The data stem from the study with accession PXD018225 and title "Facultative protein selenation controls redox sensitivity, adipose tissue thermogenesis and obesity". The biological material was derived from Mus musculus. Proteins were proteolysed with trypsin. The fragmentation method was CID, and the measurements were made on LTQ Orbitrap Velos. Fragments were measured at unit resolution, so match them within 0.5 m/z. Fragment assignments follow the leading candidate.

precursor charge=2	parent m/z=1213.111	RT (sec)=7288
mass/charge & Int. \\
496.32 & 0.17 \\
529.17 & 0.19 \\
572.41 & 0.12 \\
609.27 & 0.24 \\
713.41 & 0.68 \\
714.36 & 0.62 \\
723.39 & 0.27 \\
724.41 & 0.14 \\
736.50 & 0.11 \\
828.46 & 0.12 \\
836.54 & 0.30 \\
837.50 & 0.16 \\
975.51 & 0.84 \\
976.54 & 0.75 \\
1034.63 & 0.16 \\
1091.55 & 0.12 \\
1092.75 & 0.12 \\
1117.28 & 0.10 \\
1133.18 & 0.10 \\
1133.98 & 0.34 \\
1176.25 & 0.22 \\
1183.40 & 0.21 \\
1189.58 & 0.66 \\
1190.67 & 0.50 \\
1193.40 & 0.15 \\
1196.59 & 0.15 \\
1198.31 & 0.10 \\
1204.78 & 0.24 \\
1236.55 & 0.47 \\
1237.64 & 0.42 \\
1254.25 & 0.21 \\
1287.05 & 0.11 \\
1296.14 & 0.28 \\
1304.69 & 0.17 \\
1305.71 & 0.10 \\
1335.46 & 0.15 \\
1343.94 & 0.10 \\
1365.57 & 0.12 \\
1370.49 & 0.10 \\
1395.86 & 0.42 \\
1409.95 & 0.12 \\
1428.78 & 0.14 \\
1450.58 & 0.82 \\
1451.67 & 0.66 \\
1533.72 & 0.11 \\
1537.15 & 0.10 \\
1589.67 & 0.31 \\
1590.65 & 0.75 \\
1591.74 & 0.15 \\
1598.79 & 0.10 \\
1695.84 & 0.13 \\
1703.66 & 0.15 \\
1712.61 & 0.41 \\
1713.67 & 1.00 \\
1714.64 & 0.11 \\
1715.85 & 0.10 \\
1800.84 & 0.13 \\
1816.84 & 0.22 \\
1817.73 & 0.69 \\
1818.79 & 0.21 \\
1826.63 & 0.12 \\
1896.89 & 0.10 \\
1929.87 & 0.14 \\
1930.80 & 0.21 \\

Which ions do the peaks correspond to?
496.32: b2, 529.17: y5, 609.27: b3, 713.41: y7, 723.39: b4, 724.41: b4+i, 828.46: y8, 836.54: b5, 837.50: b5+i, 975.51: y9, 1189.58: y11, 1190.67: y11+i, 1236.55: b8, 1237.64: b8+i, 1304.69: y12, 1305.71: y12+i, 1450.58: b10, 1451.67: b10+i, 1589.67: y14, 1712.61: b12, 1816.84: y16, 1896.89: b14, 1929.87: y17

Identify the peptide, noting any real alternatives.
#1 [TMT6plex]-EHINLGC[Nethylmaleimide]DVDFDIAGPSIR [0.99]

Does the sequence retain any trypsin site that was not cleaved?
No missed sites.

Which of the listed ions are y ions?
y5, y7, y8, y9, y11, y12, y14, y16 and y17.